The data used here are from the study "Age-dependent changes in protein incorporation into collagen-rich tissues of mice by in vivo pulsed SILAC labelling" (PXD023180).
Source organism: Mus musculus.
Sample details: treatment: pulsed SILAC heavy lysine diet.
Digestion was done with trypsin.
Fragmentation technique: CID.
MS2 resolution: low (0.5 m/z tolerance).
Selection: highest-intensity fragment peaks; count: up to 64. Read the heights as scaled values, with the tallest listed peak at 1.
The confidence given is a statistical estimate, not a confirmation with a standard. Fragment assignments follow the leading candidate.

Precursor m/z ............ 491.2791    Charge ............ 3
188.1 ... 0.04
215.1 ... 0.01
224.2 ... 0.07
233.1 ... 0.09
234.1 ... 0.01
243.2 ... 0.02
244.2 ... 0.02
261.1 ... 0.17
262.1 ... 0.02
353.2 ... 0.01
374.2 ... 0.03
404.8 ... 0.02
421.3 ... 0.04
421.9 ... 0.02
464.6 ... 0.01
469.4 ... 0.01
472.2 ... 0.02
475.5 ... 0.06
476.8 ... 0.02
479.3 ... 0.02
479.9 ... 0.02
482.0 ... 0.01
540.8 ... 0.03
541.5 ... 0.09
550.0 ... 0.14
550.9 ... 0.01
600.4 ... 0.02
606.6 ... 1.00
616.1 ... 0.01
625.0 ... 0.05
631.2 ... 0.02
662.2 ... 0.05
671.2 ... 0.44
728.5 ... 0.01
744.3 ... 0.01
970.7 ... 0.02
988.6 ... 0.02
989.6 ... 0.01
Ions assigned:
y2	224.2
a2	233.1
b2	261.1
b3	374.2
y10(3+)	404.8
y7(2+)	421.3
y8-H2O(2+)	476.8
y9-H2O(2+)	540.8
y9(2+)	550.0
y10(2+)	606.6
b10(2+)	625.0
b5	631.2
y11(2+)	671.2
y6	728.5
Matches: {"MEIQEIQLK[Label:13C(6)]EAK[Label:13C(6)]": "likely, 70%", "MELQEIQLK[Label:13C(6)]EAK[Label:13C(6)]": "long shot, 25%"}
Measured neutral mass: 1470.815 Da